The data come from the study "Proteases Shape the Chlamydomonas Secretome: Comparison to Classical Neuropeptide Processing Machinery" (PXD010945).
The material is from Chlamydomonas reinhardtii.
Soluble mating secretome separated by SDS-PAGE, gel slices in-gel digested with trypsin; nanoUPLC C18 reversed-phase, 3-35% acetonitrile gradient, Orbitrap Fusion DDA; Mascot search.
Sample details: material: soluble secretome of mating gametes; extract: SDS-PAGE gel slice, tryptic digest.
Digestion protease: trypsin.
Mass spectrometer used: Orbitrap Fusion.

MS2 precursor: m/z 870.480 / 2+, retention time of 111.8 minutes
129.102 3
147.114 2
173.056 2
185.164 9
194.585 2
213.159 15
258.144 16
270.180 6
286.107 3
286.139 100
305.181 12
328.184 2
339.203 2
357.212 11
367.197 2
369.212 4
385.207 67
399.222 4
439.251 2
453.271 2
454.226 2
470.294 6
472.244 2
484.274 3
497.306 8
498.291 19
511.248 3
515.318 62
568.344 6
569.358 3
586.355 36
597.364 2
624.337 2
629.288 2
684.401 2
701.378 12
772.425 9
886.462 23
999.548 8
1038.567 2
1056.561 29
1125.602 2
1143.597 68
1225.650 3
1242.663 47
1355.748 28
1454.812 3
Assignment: DGLVIVSGLNADAPLGTK
Conf.: very high
Chemical formula: C76H130N20O26 | Calculated monoisotopic mass: 1738.9465 Da | Backbone bonds with an ion: 14 of 17 | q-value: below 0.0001 | Protein match: Uncharacterized protein (CHLRE_10g419050v5, A0A2K3D909) | Observed mass: 1738.945 Da | Residues the ladder does not order: D1-G2, P14-L15, G16-T17
Annotation: 147.11 [y1] | 305.18 [y3] | 515.32 [y5] | 586.36 [y6] | 701.38 [y7] | 772.43 [y8] | 886.46 [y9] | 999.55 [y10] | 1056.56 [y11] | 1143.60 [y12] | 1242.66 [y13] | 1355.75 [y14] | 1454.81 [y15] | 173.06 [b2] | 286.14 [b3] | 385.21 [b4] | 498.29 [b5] | 597.36 [b6] | 684.40 [b7] | 1225.65 [b13] | 129.10 [y1-H2O] | 497.31 [y5-H2O] | 568.34 [y6-H2O] | 1038.57 [y11-H2O] | 1125.60 [y12-H2O] | 367.20 [b4-H2O] | 258.14 [a3] | 357.21 [a4] | 470.29 [a5] | 185.16 [internal-LV-CO] | 213.16 [internal-LV] | 270.18 [internal-GLV] | 339.20 [internal-APLG] | 369.21 [internal-PLGT]